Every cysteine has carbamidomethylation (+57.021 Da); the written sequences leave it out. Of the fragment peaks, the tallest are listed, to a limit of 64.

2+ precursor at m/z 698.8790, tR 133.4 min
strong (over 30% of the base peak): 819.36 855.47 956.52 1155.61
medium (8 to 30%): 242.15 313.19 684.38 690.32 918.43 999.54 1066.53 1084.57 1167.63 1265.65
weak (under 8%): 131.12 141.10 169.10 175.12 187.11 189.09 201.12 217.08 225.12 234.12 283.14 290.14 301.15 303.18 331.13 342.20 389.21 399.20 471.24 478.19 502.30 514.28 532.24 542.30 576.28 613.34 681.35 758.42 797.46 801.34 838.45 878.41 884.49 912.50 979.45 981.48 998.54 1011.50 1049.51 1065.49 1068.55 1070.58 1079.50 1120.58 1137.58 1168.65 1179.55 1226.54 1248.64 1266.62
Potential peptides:
- IQAQTPQQIVDR [99%]
PTMs: none
Formula: C59H101N19O20
Calculated monoisotopic mass: 1395.7470 Da
Share of listed intensity explained: 53%
Bond coverage: 9 of 11
Fragment matches: y10 = 1155.61 | y7 = 855.47 | y8 = 956.52 | y9 = 1084.57 | b2 = 242.15 | y11-H2O = 1265.65 | b3 = 313.19 | y1 = 175.12 | b2-NH3 = 225.12 | y3 = 389.21 | internal-AQT-H2O = 283.14 | y7-NH3 = 838.45 | internal-PQQIVD = 681.35 | y4 = 502.30 | internal-AQT = 301.15 | y6 = 758.42 | y2 = 290.14 | b5 = 542.30

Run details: Sample species: Schaalia odontolytica. The sample: material: cell wall; medium: brain heart infusion (BHI) broth; time: 24 h growth; extract: mutanolysin-released cell wall proteins. Cleaved with trypsin. Spectra were acquired on Orbitrap Fusion.